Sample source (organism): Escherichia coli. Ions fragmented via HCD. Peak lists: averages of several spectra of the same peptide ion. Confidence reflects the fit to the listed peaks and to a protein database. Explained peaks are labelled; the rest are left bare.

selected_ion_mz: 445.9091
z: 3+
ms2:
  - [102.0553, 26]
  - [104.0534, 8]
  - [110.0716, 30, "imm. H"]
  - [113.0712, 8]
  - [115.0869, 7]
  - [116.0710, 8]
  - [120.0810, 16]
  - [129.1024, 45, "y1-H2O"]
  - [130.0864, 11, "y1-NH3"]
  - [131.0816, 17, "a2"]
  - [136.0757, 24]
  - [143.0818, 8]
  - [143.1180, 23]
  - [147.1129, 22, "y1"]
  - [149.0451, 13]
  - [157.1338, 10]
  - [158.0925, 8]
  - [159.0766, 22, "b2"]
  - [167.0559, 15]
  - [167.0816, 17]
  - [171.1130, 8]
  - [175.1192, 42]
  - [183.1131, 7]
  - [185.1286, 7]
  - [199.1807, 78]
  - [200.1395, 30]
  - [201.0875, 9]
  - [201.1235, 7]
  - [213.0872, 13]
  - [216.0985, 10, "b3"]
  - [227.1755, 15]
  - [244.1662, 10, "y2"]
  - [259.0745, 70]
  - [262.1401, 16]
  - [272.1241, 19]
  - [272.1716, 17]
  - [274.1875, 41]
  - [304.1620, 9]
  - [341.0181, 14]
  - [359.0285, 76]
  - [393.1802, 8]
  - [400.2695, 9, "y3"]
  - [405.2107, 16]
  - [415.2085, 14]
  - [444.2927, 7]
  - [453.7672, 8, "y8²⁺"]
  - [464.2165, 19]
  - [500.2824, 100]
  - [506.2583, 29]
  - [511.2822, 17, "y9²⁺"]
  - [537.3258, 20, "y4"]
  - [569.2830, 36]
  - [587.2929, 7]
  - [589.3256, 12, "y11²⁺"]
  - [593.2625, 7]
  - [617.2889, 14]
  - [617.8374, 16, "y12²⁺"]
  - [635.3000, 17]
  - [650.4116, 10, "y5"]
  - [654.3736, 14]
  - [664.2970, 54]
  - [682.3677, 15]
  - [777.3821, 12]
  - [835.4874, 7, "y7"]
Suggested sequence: TGGVDANALHRPK
ID confidence: 99%
Backbone bonds with an ion: 11 of 12; Stretches of unproven order: N7-A8